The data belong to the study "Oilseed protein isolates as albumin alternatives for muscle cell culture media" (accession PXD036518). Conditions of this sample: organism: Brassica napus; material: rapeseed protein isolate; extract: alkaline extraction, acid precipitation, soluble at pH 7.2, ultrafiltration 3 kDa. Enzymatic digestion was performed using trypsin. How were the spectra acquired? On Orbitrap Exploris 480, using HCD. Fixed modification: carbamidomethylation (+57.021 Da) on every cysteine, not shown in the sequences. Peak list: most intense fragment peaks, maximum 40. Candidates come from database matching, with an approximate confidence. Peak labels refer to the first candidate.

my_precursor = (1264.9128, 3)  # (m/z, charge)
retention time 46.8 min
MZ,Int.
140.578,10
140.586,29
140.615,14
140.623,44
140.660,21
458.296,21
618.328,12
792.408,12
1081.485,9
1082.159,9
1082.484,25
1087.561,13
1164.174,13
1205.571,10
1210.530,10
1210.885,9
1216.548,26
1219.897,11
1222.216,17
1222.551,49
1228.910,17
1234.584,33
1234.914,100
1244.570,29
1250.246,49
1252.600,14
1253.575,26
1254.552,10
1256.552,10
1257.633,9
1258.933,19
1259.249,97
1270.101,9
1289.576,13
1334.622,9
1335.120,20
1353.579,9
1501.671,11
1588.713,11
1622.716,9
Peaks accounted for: 1259.249 (precursor-NH3+++) | 458.296 (y4) | 1087.561 (y9) | 792.408 (b7) | 618.328 (y5) | 1205.571 (b20++) | 1254.552 (y10) | 1353.579 (b22++) | 1270.101 (b21++)
Suggested sequence: PQGPQQRPPLLQQCCNELHQEEPLCVCPTLK with a calcium ion in place of two protons (+37.947 Da); the site is not settled
Estimated probability: 0.40
Competing matches: none